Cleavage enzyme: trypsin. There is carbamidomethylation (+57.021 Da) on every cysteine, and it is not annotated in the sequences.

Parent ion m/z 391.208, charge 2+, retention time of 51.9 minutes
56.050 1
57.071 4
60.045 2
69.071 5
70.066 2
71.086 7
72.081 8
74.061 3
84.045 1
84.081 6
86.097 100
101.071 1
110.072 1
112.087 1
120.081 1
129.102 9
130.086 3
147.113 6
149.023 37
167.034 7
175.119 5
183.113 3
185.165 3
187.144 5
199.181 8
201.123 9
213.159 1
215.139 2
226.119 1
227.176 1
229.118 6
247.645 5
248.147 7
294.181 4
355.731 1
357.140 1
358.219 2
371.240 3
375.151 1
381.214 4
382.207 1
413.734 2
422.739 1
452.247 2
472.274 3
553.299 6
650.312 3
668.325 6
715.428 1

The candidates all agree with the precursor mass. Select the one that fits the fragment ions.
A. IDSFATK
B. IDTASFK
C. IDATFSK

Choice B (IDTASFK). Tally of matched b and y ions: 4 for A, 7 for B and 5 for C.

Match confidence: 99%
Assigned peaks: y1 147.113, y2 294.181, y3 381.214, y4 452.247, y5 553.299, y6 668.325, b2 229.118, y1-H2O 129.102, y1-NH3 130.086, y6-H2O 650.312, a2 201.123, parent-H2O^2 382.207, internal DTAS 375.151, imm(S) 60.045, imm(T) 74.061, imm(K-NH3) 84.081, imm(L/I) 86.097, imm(F) 120.081